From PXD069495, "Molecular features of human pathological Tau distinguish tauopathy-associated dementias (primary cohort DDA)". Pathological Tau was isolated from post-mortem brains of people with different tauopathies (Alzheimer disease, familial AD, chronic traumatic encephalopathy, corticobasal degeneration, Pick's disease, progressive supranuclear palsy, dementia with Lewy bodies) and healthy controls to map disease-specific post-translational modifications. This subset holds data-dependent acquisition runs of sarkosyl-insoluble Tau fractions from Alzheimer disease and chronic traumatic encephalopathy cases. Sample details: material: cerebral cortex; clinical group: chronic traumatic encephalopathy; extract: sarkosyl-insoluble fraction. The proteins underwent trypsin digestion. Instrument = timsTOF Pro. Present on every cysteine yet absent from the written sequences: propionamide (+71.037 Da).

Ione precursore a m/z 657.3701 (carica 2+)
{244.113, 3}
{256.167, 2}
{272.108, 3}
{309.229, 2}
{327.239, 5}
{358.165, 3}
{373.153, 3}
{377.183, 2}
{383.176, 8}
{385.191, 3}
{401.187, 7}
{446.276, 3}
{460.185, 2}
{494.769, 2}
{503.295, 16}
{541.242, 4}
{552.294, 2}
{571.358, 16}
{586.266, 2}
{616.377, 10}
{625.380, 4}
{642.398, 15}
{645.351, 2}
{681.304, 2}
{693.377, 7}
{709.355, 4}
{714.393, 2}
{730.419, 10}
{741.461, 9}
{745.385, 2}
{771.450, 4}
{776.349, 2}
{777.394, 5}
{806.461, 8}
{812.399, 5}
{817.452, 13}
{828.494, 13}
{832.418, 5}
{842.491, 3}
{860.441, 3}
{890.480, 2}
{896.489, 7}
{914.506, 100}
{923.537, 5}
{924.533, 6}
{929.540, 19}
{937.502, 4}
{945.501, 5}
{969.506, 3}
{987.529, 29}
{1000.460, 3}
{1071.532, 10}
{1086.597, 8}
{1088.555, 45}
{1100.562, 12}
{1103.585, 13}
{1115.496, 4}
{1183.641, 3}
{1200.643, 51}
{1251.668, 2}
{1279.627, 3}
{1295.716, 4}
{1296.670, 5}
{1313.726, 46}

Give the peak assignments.
y5 (571.358), y6 (642.398), y7 (741.461), y8 (828.494), y9 (929.540), y10 (1103.585), y10 2+ (552.294), y11 (1200.643), b3 (385.191), precursor (1313.726), internal PCT (373.153), internal PCTS (460.185)

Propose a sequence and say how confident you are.
IPCTSVAPSLVR, 99%

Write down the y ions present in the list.
y5, y6, y7, y8, y9, y10 and y11.

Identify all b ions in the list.
b3.

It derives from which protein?
Diacylglycerol kinase theta (DGKQ, P52824), residues 106 to 117.

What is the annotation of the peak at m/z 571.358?
m/z 571.358 represents y5, namely the last 5 residues (PSLVR), charge 1+.